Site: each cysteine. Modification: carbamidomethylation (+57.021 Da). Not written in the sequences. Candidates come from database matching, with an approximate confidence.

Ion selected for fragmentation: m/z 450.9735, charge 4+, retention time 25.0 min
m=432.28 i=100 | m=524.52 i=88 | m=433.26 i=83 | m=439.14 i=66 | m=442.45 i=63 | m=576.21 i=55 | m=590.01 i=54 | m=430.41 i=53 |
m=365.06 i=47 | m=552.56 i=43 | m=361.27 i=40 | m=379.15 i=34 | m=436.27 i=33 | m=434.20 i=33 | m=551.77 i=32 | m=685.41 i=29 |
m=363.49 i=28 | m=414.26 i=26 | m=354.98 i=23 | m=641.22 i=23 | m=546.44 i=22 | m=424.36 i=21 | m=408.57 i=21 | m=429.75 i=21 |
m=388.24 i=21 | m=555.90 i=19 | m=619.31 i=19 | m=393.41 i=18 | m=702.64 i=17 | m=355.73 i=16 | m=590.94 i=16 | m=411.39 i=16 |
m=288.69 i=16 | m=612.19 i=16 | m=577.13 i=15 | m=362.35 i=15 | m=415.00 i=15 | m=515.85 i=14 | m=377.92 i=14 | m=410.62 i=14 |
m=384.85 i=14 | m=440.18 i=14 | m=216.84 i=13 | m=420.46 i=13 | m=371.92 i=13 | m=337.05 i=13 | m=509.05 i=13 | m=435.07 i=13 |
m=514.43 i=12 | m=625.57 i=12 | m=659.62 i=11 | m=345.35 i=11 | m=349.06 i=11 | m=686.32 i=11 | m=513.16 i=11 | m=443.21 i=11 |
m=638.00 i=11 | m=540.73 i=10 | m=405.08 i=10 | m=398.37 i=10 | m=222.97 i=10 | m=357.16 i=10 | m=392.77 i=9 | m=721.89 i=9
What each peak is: {"361.27": "y(2) +WR", "432.28": "y(3) +A", "524.52": "y(8) 2+", "638.00": "y(10) 2+ +NL", "702.64": "y(11) 2+ +E", "398.37": "b(3) +FIH", "641.22": "b(5) +EN", "377.92": "b(6) 2+ +L", "685.41": "b(11) 2+"}
Interpretation: FIHENLDKQDEAWR
ID confidence: very high
Monoisotopic mass: 1799.8591 Da
Error: +3.2 ppm
Backbone bonds with an ion: 6 of 13
Precursor neutral mass: 1799.865 Da
Residues the ladder does not order: F1-H3, D7-E11, W13-R14

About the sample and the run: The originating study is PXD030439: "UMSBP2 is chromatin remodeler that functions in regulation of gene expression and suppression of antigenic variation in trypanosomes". The sample comes from Trypanosoma brucei. The proteins underwent trypsin digestion. Recorded with CID fragmentation (instrument: LTQ Orbitrap). Expect fragment mass errors of up to 0.5 m/z.